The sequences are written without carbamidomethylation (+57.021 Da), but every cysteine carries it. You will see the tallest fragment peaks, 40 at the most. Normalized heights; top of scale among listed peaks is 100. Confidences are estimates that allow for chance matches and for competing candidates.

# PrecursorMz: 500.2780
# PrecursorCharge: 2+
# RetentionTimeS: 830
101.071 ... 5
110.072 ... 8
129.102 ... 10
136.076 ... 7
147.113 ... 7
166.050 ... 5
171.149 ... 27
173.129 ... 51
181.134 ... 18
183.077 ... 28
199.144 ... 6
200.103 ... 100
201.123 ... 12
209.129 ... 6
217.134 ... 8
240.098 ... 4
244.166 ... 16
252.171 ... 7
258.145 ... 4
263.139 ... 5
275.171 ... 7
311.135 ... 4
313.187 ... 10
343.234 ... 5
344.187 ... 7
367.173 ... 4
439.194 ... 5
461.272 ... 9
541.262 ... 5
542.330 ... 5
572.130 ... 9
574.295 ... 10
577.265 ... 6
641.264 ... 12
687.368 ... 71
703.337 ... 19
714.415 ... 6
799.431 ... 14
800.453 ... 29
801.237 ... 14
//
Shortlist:
1) AQLPESVQK: 0.99
Modified residues: none; Chemical formula: C43H74N12O15; Monoisotopic mass: 998.5397 Da; Matched intensity: 50%; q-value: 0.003; Neutral mass: 998.541 Da; Cleavage: one end was not made by the enzyme; Order not fixed by the main ion series: A1-Q2, P4-E5, S6-V7
Peak annotations: {"y1": 147.113, "y2": 275.171, "y4": 461.272, "y6": 687.368, "y6++": 344.187, "y7": 800.453, "b2": 200.103, "b3": 313.187, "y1-H2O": 129.102, "y2-NH3": 258.145, "b2-NH3": 183.077, "internal PESVQ": 541.262, "Q immonium": 101.071}

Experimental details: Sample source (organism): Legionella pneumophila. Proteins were cut into peptides with trypsin. Mass spectrometer: Q Exactive. Fragmentation method: HCD.